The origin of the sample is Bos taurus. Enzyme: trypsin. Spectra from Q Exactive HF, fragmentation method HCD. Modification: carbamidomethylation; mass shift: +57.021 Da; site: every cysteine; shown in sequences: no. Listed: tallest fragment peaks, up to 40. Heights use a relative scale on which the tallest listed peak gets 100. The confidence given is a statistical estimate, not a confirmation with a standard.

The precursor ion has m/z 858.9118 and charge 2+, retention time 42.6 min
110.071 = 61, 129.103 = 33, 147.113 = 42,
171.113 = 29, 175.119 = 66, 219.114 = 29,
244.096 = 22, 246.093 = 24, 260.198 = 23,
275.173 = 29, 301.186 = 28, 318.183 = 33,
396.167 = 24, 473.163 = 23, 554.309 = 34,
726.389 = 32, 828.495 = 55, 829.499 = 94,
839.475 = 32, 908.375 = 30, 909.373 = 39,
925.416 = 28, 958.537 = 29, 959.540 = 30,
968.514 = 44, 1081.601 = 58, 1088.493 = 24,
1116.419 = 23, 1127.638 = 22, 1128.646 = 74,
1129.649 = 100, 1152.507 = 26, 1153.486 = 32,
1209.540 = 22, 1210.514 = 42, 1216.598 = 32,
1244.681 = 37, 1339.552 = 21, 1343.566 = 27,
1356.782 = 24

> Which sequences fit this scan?
* DDNQYLELATLEHR (99%)

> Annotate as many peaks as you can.
ion	m/z
immonium H	110.071
y(1)	175.119
b(4)	473.163
y(4)	554.309
y(6)	726.389
y(7)	839.475
y(8)	968.514
y(9)	1081.601
y(10)	1244.681

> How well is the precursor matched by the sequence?
The error is -1.4 ppm relative to the theoretical m/z of 858.9130.